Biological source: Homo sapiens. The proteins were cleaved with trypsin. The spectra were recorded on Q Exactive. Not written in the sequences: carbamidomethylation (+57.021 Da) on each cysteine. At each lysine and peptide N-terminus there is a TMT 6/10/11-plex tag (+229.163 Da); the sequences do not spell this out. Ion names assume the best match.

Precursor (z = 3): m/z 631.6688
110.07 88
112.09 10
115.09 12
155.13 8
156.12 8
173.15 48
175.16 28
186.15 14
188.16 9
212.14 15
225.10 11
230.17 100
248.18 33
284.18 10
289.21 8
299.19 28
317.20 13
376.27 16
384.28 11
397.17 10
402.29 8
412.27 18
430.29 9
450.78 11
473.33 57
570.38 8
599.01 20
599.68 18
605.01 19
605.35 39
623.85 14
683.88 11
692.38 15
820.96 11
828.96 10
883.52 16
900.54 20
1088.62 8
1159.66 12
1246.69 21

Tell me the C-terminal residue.
Lysine, symbol K.

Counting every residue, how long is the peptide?
13 residues long.

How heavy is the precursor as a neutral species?
(m/z − 1.00728) × 3 = 1891.985 Da.

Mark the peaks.
230.17 (cleaved tag) | 110.07 (H immonium) | 473.33 (y2) | 1246.69 (y10) | 599.01 (p-H3PO4^3) | 900.54 (y6) | 412.27 (b2-H3PO4) | 883.52 (y6-NH3) | 376.27 (y1) | 692.38 (y11^2) | 623.85 (y10^2) | 1159.66 (y9) | 225.10 (int HS) | 450.78 (y6^2) | 397.17 (b1) | 112.09 (R-NH3 immonium) | 1088.62 (y8)

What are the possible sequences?
  S[+79.9663]IHSASTPSSRPK (confidence 0.98)

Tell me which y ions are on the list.
y1, y2, y6, y8, y9, y10 and y11.

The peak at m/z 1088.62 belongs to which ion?
The annotation at m/z 1088.62 is y8, which stands for the last 8 residues (STPSSRPK), charge 1+.

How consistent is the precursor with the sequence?
The m/z calculates to 631.6714, so the error is -4.1 ppm.

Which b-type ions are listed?
b1.